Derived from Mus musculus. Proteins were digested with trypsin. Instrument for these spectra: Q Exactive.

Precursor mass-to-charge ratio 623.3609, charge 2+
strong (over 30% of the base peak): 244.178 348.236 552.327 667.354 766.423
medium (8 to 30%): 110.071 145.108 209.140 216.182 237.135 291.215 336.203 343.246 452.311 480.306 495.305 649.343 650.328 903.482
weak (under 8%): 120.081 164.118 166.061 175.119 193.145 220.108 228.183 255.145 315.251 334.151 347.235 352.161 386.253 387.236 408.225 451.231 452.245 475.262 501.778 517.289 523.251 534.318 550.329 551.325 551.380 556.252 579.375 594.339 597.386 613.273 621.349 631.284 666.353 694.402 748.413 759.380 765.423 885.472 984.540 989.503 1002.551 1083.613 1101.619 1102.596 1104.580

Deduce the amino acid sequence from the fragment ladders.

The precursor at m/z 623.3609 with charge 2+ has a neutral mass of 1244.707 Da.

y series (read from the C-terminus; start 19.018, water plus a proton):
y1 291.215: +272.197 = K(+144.10)
y2 348.236: +57.021 = G
y3 495.305: +147.069 = F
y4 552.327: +57.022 = G
y5 667.354: +115.027 = possibly D
y6 766.423: +99.069 = V
y7 903.482: +137.059 = H
y8 1002.551: +99.069 = V
Taking the last y ion from MH+ leaves 243.16 = V with the terminal +144.10

b ions in order from the N-terminus, measured from a proton (1.007):
b1 244.178: +243.171 = V with the terminal +144.10
b2 343.246: +99.068 = V
b3 480.306: +137.060 = H
b4 579.375: +99.069 = V
b5 694.402: +115.027 = possibly D

So far the sequence reads (+144.10)-VVHV[115.027]GFGK(+144.10), with masses in place of the unread parts.

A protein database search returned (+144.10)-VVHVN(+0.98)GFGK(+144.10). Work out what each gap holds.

The gap of 115.027 is N(+0.98), calculated 115.027.
Whole peptide: calculated 1244.712 Da, measured 1244.707.

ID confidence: 99%
What each peak is:
552.327: y_4
667.354: y_5
766.423: y_6
244.178: b_1
348.236: y_2
145.108: whole tag
480.306: b_3
343.246: b_2
452.311: a_3
237.135: int(VH)
209.140: int(VH-CO)
903.482: y_7
291.215: y_1
495.305: y_3
110.071: imm(H)
216.182: a_1
650.328: y_5-NH3
336.203: int(VHV)
452.245: y_7(2+)
1002.551: y_8
579.375: b_4
694.402: b_5
352.161: int(HVN(+0.98))
551.380: a_4
315.251: a_2
451.231: int(VHVN(+0.98))
120.081: imm(F)
501.778: y_8(2+)
534.318: y_4-H2O